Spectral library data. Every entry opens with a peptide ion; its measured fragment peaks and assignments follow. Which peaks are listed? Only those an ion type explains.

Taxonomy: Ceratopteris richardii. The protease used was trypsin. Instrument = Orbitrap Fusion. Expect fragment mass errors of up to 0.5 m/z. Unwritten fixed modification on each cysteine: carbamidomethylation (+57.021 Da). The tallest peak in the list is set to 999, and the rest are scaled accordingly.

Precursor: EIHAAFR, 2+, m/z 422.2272
413.40: 999 "precursor-H2O++"
357.88: 22 "y6++"
301.27: 76 "y5++"
Conf.: 99%